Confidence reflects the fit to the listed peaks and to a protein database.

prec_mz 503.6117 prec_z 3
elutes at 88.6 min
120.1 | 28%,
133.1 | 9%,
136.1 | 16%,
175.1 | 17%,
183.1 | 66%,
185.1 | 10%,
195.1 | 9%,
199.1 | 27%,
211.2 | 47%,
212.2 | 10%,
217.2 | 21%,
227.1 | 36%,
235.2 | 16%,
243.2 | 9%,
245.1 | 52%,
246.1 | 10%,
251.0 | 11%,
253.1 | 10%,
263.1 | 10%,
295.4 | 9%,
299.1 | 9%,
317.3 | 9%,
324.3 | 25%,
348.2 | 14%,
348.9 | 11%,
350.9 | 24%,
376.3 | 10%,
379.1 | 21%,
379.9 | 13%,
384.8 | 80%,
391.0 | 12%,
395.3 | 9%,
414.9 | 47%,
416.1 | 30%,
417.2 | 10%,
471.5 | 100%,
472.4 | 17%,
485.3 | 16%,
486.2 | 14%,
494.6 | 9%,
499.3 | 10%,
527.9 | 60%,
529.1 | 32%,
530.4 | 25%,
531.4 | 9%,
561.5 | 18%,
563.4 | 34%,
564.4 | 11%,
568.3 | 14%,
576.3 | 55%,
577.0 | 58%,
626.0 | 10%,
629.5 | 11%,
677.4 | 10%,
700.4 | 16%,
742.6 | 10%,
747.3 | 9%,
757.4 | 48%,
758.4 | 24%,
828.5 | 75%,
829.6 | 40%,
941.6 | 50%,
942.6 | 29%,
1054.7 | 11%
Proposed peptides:
  EDIPLLAGHFLQR	99%
Mods: none; Molecular formula: C69H109N19O19; Theoretical neutral mass: 1507.8147 Da; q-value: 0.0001; Precursor neutral mass: 1507.813 Da; Order not shown by the fragments: E1-D2, L11-Q12
Fragment annotation: {"120.1": "immonium F", "175.1": "y1", "217.2": "a2", "227.1": "b2-H2O", "245.1": "b2", "350.9": "y5(2+)", "384.8": "y10(3+)", "414.9": "y7(2+)", "416.1": "y3", "417.2": "y3 iso1", "471.5": "y8(2+)", "527.9": "y9(2+)", "563.4": "y4", "564.4": "y4 iso1", "568.3": "b5", "576.3": "y10(2+)", "700.4": "y5", "757.4": "y6", "758.4": "y6 iso1", "828.5": "y7", "829.6": "y7 iso1", "941.6": "y8", "942.6": "y8 iso1", "1054.7": "y9"}

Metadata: Enzyme used for proteolysis: trypsin. The peptide ions were fragmented by HCD; the mass spectrometer was Orbitrap Fusion. MS2 resolution: low (0.5 m/z tolerance).